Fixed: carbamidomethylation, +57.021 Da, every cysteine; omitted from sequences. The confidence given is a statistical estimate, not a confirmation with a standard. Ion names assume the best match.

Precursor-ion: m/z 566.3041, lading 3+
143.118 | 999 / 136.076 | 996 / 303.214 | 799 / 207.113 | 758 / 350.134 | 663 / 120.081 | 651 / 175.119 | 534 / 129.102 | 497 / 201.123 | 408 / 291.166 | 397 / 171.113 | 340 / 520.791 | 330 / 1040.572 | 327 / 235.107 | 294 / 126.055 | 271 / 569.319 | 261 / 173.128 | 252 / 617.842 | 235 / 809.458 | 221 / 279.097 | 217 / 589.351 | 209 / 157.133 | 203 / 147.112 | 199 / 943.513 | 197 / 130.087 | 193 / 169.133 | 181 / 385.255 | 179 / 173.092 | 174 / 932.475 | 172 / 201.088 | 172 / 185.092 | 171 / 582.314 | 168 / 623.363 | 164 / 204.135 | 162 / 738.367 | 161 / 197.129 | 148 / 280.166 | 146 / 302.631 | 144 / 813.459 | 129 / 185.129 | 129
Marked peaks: {"175.119": "y1+ +R", "303.214": "y2+ +K", "943.513": "y8+", "1040.572": "y9+ +P", "520.791": "y9++", "569.319": "y10++ +P", "617.842": "y11++ +P", "235.107": "b2+ +AY", "350.134": "b3+ +D", "207.113": "a2+", "279.097": "internal-YD", "136.076": "imm. Y"}
Candidate: AYDIPPPPLEVSDKR (99%)
Formula: C77H121N19O24; Calculated mass: 1695.8832 Da; Precursor mass error: +4.3 ppm; Bonds covered: 8 of 14; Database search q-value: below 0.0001; Protein: phosphoglycerate mutase (2,3-diphosphoglycerate-dependent) (EmuJ_000799500, A0A068YDW9); Taxon: Echinococcus multilocularis

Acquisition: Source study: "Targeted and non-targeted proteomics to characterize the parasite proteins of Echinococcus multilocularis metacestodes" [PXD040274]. Species: Echinococcus multilocularis. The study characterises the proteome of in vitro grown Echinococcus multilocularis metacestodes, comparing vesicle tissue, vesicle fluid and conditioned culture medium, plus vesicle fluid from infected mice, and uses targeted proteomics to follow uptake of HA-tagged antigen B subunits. Protein cleavage by trypsin. MS/MS fragmentation: HCD.